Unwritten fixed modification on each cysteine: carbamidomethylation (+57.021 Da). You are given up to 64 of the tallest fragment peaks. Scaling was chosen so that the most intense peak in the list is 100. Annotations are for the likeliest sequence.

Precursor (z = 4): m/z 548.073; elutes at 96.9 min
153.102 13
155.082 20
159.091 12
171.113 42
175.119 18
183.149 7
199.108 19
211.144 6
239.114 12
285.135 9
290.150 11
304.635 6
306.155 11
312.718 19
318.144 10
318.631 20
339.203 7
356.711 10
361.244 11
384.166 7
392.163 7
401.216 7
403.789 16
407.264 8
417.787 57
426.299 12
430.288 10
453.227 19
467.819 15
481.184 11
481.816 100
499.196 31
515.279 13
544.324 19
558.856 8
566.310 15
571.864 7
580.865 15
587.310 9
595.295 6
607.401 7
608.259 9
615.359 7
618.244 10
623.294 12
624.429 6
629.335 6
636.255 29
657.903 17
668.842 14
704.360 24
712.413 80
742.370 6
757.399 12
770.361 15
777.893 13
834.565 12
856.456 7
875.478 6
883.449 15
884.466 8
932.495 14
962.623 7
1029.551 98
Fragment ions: 407.264 = y3 +FIK; 544.324 = y4 +H; 615.359 = y5 +A; 712.413 = y6 +P; 356.711 = y6^2; 875.478 = y7 +Y; 932.495 = y8 +G; 1029.551 = y9 +P; 515.279 = y9^2; 624.429 = b5; 312.718 = b5^2; 361.244 = b6^2 +P; 834.565 = b7 +I; 417.787 = b7^2; 962.623 = b8 +Q; 481.816 = b8^2; 580.865 = b10^2 +PT; 657.903 = b12^2 +PG; 607.401 = b5-NH3; 571.864 = b10-H2O^2; 155.082 = PG internal; 171.113 = PT-CO internal; 183.149 = PI-CO internal; 199.108 = PT internal; 211.144 = PI internal; 285.135 = HF internal; 306.155 = PAH internal; 318.144 = PGY internal; 339.203 = PIQ internal; 453.227 = PAHF internal; 566.310 = PAHFI internal; 623.294 = PGYPAH internal
Possible identities:
1. RRVIVPIQPTPGYPAHFIK (almost certain)
Mods: none; Intensity explained: 63%; Bond coverage: 11 of 18; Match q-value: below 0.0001; Protein match: Uncharacterized protein (LtaPh_0302100, A0A640K950); Protein's organism: Leishmania tarentolae; Residues whose order the peaks leave open: R1-V5, P9-T10, F17-K19

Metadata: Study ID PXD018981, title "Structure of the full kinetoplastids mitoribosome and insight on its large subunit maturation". The study's record names Leishmania tarentolae and Trypanosoma cruzi cruzi. Enzyme used for proteolysis: trypsin. The instrument in this experiment was Q Exactive; ions were fragmented by HCD.